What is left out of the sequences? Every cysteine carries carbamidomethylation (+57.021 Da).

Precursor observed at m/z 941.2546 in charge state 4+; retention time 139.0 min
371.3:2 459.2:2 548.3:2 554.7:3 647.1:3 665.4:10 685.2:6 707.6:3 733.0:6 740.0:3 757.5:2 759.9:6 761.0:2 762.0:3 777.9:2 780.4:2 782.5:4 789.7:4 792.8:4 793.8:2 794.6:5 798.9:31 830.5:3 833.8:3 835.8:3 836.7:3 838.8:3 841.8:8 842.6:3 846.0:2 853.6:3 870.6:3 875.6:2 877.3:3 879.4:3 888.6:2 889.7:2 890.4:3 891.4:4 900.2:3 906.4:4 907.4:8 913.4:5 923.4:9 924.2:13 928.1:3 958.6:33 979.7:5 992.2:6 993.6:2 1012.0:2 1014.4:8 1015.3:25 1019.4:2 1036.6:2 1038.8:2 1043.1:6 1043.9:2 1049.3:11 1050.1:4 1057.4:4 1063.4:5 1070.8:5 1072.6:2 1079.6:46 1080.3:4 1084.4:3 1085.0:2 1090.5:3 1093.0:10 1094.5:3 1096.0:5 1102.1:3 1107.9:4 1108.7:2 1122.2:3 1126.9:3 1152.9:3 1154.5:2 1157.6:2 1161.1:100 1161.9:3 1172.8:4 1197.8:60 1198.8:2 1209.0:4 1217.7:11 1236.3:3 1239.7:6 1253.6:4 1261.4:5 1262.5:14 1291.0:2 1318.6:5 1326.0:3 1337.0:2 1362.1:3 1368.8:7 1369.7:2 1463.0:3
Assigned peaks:
mz,ion
665.4,y10^2
1049.3,y17^2
1093.0,y18^2
1197.8,y20^2
798.9,y20^3
1262.5,y21^2
459.2,b4
1126.9,b10
1239.7,b11
1368.8,b12
1015.3,b27^3
1369.7,b12+i
Proposed peptide: EITDK(+8)TVALFIEPISNPQMIAIDVK(+8)PYYQLCK(+8)
Match probability: 90%
Competing matches: none in contention
Formula: C153[13C]18H273N33[15N]6O50S2
Monoisotopic mass: 3760.9886 Da
Explained intensity: 27%
Bond coverage: 8 of 31
Order not fixed by the main ion series: E1-D4, K5-F10, P13-I14, N16-I22, D23-Y27, Y28-K32

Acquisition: Sample source (organism): Staphylococcus aureus subsp. aureus str. Newman. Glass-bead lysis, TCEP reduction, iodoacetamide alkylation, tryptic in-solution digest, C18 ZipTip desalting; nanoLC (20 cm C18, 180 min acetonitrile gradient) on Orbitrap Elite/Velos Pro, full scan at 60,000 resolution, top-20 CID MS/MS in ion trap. The peptides result from digestion with trypsin. Fragmentation was done with CID. The fragment scans are low resolution (about ±0.5 m/z).